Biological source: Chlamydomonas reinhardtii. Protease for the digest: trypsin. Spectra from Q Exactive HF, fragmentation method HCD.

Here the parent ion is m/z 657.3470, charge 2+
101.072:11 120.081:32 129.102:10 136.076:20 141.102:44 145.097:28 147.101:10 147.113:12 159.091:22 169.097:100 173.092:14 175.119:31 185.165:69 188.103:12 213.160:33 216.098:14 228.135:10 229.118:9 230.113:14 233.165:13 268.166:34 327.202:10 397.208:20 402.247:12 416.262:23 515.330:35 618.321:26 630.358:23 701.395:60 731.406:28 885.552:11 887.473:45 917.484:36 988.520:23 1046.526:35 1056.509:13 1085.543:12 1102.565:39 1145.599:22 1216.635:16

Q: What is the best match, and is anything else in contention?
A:
1) PAVEWLSDLQR (prob. 0.99)

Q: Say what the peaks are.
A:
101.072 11 imm Q
120.081 32 n/a
129.102 10 n/a
136.076 20 n/a
141.102 44 a2
145.097 28 n/a
147.101 10 n/a
147.113 12 n/a
159.091 22 imm W
169.097 100 b2
173.092 14 n/a
175.119 31 y1
185.165 69 n/a
188.103 12 n/a
213.160 33 n/a
216.098 14 n/a
228.135 10 n/a
229.118 9 internal VE
230.113 14 n/a
233.165 13 n/a
268.166 34 b3
327.202 10 n/a
397.208 20 b4
402.247 12 n/a
416.262 23 y3
515.330 35 n/a
618.321 26 y5
630.358 23 n/a
701.395 60 n/a
731.406 28 y6
885.552 11 n/a
887.473 45 n/a
917.484 36 y7
988.520 23 n/a
1046.526 35 y8
1056.509 13 n/a
1085.543 12 n/a
1102.565 39 n/a
1145.599 22 y9
1216.635 16 y10

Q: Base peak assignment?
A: m/z 169.097 represents b2, namely the first 2 residues (PA), charge 1+.

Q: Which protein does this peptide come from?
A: Flagellar associated protein (CHLRE_03g171900v5, A0A2K3DX53), residues 12 to 22.